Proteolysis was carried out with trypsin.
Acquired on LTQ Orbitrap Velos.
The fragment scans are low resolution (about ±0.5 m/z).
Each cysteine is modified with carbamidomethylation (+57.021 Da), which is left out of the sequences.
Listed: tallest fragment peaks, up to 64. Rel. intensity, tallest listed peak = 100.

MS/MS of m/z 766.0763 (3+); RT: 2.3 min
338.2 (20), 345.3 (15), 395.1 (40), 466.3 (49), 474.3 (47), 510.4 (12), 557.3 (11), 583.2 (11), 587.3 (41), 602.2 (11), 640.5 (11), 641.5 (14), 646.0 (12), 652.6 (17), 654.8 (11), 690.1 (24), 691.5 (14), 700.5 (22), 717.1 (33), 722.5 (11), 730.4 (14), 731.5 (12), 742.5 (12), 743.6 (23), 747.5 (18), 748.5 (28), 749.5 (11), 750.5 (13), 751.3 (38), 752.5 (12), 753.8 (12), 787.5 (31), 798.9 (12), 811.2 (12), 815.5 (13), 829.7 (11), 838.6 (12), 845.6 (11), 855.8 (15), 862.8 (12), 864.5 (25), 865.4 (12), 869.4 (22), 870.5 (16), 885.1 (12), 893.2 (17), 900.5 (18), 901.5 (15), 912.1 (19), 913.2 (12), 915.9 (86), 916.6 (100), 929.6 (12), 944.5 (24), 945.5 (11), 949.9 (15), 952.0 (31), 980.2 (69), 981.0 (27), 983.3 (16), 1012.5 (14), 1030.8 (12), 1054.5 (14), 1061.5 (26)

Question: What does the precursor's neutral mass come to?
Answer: 2295.207 Da, which is the difference m/z − 1.00728 multiplied by 3.

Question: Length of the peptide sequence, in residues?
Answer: 21 residues in total.

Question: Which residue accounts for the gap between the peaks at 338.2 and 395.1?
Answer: The distance between the peaks is 56.9, which fits the residue mass of glycine (G), 57.0.

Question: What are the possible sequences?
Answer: {"(-17.03)-QIIGADGLIFQDLNDLIEAVR": "high"}

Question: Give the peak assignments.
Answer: {"338.2": "b3", "345.3": "y3", "395.1": "b4", "466.3": "b5", "474.3": "y4", "587.3": "y5", "700.5": "y6", "717.1": "y12^2", "751.3": "b8", "752.5": "b8 iso1", "798.9": "b15^2", "815.5": "y7", "864.5": "b9", "865.4": "b9 iso1", "912.1": "b17^2", "915.9": "y16^2", "929.6": "y8", "952.0": "y17^2", "980.2": "y18^2", "1061.5": "b20^2"}

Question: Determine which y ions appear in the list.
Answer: y3, y4, y5, y6, y7, y8, y12, y16, y17 and y18.

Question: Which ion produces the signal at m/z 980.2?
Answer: The peak at m/z 980.2 comes from y18^2, that is, the last 18 residues (GADGLIFQDLNDLIEAVR), charge 2+.

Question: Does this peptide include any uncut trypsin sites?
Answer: No missed sites.